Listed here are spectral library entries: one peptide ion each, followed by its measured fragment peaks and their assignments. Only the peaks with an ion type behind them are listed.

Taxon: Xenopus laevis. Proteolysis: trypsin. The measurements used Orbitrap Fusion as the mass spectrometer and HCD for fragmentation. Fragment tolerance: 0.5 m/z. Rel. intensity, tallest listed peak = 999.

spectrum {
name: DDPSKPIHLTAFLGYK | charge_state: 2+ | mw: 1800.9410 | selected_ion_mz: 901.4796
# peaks
1259.8, 537 "y11"
1050.4, 126 "y9 isotope"
1049.5, 155 "y9"
1003.5, 64 "b9"
913.6, 57 "y8 isotope"
912.7, 100 "y8"
844.1, 173 "y15^2"
800.3, 53 "y7 isotope"
799.4, 131 "y7"
786.7, 999 "y14^2"
777.6, 115 "y14-18^2"
698.3, 86 "y6"
694.5, 135 "y12^2"
630.8, 95 "y11^2"
588.3, 90 "b11^2"
525.2, 89 "b5-18"
480.3, 107 "y4"
415.1, 120 "b4"
367.1, 153 "y3"
328.1, 63 "b3"
147.2, 111 "y1"
136.1, 156 "Y immonium"
129.1, 308 "y1-18"
}
ID confidence: near certain, 99%

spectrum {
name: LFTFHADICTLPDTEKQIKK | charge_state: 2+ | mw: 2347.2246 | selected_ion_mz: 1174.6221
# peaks
1703.9, 436 "y15 isotope"
1702.9, 389 "y15"
1631.7, 247 "y14"
1516.9, 147 "y13"
1474.8, 133 "b13"
1404.8, 241 "y12 isotope"
1403.8, 462 "y12"
1300.8, 172 "y11"
1263.5, 195 "b11 isotope"
1262.7, 461 "b11"
1245.6, 123 "b11-18 isotope"
1244.5, 385 "b11-18"
1165.9, 744 "p-18^2"
1101.8, 494 "b19^2"
1087.6, 607 "y9 isotope"
1086.7, 999 "y9"
1044.7, 205 "y18^2"
1037.9, 451 "b18^2"
981.0, 181 "b17^2"
945.4, 400 "b8"
920.6, 324 "y16^2"
874.4, 255 "y7"
832.3, 257 "b7"
718.2, 160 "b6 isotope"
717.3, 363 "b6"
699.3, 140 "b6-18"
689.2, 176 "a6"
647.1, 168 "b5 isotope"
646.3, 345 "b5"
644.4, 226 "y5"
600.2, 219 "y10^2"
516.4, 147 "y4"
344.1, 139 "b3-18"
261.2, 189 "b2"
129.0, 237 "y1-18"
}
ID confidence: near certain, 99%